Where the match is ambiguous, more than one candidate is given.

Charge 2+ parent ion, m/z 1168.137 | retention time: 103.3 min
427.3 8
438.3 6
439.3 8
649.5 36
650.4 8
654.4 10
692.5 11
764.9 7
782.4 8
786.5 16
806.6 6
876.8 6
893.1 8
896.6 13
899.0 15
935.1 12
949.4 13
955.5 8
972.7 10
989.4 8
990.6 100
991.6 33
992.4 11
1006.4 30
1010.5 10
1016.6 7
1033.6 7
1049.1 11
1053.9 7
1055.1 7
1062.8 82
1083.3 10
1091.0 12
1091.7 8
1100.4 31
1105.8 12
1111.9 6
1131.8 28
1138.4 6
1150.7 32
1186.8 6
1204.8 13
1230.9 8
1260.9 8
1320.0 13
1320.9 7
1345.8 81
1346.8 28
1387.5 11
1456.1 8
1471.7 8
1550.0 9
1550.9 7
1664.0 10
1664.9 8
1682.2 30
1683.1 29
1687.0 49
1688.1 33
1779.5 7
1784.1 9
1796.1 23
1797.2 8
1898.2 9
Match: ILEAINPEK[Label:13C(6)15N(2)]DVDGFHPINIGK[Label:13C(6)15N(2)]
Confidence in the match: near certain, 99%
Alternatives: nothing close
Calculated mass: 2334.2554 Da
Bonds covered: 15 of 20
From protein: Bifunctional protein FolD (folD, A6QFS2)
Protein's organism: Staphylococcus aureus
Observed mass: 2334.259 Da
Ions assigned: b4 at 427.3, y4 at 439.3, y6 at 649.5, y6 isotope at 650.4, b6 at 654.4, y7 at 786.5, b17^2 at 949.4, y9-18 at 972.7, y9 at 990.6, y9 isotope at 991.6, b18^2 at 1006.4, b9 at 1016.6, b19^2 at 1062.8, y10 at 1105.8, y20^2 at 1111.9, b10 at 1131.8, y11-18 at 1186.8, y11 at 1204.8, b11 at 1230.9, y12 at 1320.0, y12 isotope at 1320.9, b12 at 1345.8, b12 isotope at 1346.8, y13 at 1456.1, b14 at 1550.0, b14 isotope at 1550.9, y15-18 at 1664.0, y15-18 isotope at 1664.9, y15 at 1682.2, y15 isotope at 1683.1, b15 at 1687.0, b15 isotope at 1688.1, b16 at 1784.1, y16 at 1796.1, y16 isotope at 1797.2

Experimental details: Sample organism: Staphylococcus aureus subsp. aureus str. Newman. Proteins were proteolysed with trypsin. Fragmentation type: CID. MS2 resolution: low (0.5 m/z tolerance).